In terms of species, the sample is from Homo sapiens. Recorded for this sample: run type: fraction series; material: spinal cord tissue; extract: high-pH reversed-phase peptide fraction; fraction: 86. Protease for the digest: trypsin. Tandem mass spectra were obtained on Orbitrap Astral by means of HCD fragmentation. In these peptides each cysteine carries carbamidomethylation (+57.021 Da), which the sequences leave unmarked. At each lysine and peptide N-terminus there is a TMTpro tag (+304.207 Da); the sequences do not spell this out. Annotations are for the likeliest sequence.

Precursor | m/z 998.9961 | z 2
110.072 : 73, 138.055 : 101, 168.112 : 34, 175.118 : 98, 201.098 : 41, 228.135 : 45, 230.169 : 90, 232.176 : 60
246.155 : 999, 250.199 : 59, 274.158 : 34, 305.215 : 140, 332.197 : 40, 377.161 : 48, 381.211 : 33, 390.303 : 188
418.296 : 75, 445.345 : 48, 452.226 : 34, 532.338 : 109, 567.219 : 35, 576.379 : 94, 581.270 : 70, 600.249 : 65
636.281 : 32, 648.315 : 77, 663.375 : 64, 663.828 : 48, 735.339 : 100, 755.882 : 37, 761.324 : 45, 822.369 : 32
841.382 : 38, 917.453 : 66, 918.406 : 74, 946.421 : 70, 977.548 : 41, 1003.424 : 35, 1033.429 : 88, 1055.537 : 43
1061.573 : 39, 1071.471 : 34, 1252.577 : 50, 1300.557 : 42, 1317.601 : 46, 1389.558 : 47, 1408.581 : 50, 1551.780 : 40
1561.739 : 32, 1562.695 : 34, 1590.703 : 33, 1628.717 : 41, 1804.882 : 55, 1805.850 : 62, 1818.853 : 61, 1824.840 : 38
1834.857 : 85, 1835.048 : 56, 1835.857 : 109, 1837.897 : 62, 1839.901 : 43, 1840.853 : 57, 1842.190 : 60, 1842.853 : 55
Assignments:
175.118  y1
246.155  y2
648.315  y6
735.339  y7
822.369  y8
418.296  b1
532.338  b2
663.375  b3
1061.573  b7
918.406  y9-H2O
1033.429  y10-NH3
1317.601  y13-NH3
1562.695  y15-NH3
1804.882  b15-H2O
1805.850  b15-NH3
390.303  a1
228.135  IN internal
305.215  tag ion
First choice: INMNGINNSSGMVDAR [99%]
Chemical formula: C74[13C]7H138N24[15N]2O28S2; Precursor error: -0.7 ppm; Matched intensity: 49%; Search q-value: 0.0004; Organism: Homo sapiens; Neutral mass: 1995.978 Da; Order taken from the database: N4-N7, G11-D14